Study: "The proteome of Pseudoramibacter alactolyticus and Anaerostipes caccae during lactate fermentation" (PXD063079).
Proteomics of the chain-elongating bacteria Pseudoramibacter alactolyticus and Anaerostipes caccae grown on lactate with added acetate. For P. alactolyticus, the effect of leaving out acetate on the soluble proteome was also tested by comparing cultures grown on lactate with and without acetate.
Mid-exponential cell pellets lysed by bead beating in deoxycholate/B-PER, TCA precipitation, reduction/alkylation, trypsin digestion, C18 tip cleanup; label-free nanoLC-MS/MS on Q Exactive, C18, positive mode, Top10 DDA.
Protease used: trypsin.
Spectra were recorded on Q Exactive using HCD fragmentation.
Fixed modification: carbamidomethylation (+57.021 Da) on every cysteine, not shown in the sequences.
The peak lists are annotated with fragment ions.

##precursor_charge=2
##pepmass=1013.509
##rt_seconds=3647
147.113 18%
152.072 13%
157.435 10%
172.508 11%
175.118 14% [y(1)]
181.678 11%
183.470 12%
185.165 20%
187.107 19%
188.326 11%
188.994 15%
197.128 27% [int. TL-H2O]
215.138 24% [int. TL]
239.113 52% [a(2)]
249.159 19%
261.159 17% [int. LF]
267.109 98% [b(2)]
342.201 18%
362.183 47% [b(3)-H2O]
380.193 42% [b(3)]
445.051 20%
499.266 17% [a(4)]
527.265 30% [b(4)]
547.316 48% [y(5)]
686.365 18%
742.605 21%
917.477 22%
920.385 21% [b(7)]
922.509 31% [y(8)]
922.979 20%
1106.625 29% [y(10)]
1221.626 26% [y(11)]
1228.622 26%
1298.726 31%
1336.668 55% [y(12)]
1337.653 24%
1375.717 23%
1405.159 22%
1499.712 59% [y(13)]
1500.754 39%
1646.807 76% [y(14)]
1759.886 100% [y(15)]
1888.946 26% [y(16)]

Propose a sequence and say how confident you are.
HELFYDDALIFDTLASR, fairly high, 90%

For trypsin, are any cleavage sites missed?
Missed cleavages: none.

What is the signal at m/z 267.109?
What appears at m/z 267.109 is b(2), namely the first 2 residues (HE), charge 1+.

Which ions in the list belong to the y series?
y1, y5, y8, y10, y11, y12, y13, y14, y15 and y16.

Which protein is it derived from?
Aldose 1-epimerase (ANACAC_03820, B0MJK8, Anaerostipes caccae), residues 226 to 242.